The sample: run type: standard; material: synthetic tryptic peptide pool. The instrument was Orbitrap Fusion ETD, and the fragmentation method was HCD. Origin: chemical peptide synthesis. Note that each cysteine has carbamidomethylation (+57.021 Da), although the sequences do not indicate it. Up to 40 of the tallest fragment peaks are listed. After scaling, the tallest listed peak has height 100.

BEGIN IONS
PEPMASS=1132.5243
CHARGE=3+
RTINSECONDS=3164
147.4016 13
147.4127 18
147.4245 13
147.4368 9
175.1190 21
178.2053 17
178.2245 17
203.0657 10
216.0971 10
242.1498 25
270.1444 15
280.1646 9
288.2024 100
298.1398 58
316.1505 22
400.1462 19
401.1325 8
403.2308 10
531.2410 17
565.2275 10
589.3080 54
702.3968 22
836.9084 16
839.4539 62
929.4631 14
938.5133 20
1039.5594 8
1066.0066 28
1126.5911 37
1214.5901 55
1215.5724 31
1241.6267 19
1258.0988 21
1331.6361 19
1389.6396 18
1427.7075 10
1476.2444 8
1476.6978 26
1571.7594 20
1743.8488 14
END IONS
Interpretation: DSIQSSDFSPTVNCLATGSWDSTVHIWDLR selected as M+1 [favoured, 70%]; else DSIQ[+0.9840]SSDFSPTVNCLATGSWDSTVHIWDLR [outside chance, 5%]
Neutral mass: 3394.551 Da (M+1 peak)
Matched peaks, taking the likeliest candidate:
* 175.12 = y1
* 203.07 = b2
* 216.10 = internal-QS
* 242.15 = internal-IQ
* 288.20 = y2
* 298.14 = b3-H2O
* 316.15 = b3
* 403.23 = y3
* 531.24 = b5
* 589.31 = y4
* 702.40 = y5
* 836.91 = y14^2
* 839.45 = y6
* 938.51 = y7
* 1039.56 = y8
* 1066.01 = y18^2
* 1126.59 = y9
* 1214.59 = y21^2
* 1241.63 = y10
* 1258.10 = y22^2
* 1331.64 = y23^2
* 1427.71 = y11
* 1571.76 = y13
* 1743.85 = y15